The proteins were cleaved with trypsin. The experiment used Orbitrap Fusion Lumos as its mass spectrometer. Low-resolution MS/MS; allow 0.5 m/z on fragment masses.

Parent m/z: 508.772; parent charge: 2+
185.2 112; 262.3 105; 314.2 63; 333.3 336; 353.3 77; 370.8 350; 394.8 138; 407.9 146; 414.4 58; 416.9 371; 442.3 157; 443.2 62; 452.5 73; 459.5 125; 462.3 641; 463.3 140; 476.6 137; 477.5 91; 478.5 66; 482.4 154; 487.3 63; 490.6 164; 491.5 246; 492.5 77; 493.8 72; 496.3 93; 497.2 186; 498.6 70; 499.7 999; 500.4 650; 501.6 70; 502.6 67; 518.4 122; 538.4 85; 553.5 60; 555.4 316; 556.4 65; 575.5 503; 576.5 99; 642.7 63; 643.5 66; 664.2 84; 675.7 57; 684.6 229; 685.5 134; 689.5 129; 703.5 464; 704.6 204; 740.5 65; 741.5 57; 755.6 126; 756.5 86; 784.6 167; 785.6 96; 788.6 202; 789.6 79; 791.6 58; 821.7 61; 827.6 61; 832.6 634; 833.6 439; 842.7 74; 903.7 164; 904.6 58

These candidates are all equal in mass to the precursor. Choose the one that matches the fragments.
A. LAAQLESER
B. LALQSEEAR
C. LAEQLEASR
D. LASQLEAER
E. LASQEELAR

Option C. b and y ions matched to peaks: 7 for A, 7 for B, 16 for C, 7 for D and 6 for E.

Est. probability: 0.99
Annotated peaks:
- b2, 185.2
- y2, 262.3
- b3, 314.2
- y3, 333.3
- a4, 414.4
- y7(2+), 416.9
- b4, 442.3
- b4 isotope, 443.2
- y8(2+), 452.5
- y4, 462.3
- y4 isotope, 463.3
- p-H2O(2+), 499.7
- b5-NH3, 538.4
- b5, 555.4
- b5 isotope, 556.4
- y5, 575.5
- y5 isotope, 576.5
- b6, 684.6
- y6, 703.5
- y6 isotope, 704.6
- b7, 755.6
- y7, 832.6
- y7 isotope, 833.6
- b8, 842.7
- y8, 903.7
- y8 isotope, 904.6